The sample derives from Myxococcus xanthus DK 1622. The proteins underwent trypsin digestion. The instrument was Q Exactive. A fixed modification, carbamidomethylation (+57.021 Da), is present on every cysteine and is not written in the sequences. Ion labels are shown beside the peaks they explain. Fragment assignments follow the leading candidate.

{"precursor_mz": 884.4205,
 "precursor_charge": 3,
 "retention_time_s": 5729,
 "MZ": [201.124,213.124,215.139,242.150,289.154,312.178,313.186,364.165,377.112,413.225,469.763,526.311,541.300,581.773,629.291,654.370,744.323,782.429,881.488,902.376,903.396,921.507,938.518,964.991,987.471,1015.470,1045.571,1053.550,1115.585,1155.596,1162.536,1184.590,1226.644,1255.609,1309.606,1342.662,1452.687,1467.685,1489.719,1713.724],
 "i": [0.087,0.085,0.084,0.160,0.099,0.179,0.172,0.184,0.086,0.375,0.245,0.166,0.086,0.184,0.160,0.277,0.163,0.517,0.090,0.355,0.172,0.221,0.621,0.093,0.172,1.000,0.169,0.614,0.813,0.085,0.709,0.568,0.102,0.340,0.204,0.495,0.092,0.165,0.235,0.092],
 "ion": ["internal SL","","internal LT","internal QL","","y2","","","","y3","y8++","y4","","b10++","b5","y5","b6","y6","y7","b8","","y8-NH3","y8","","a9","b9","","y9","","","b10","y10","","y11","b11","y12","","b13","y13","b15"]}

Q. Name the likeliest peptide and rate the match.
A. VREEDDASLFFSAMDGVQQLTHR 0.99

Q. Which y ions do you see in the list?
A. y2, y3, y4, y5, y6, y7, y8, y9, y10, y11, y12 and y13.

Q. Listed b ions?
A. b5, b6, b8, b9, b10, b11, b13 and b15.

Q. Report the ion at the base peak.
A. m/z 1015.470: b9, the first 9 residues (VREEDDASL), charge 1+.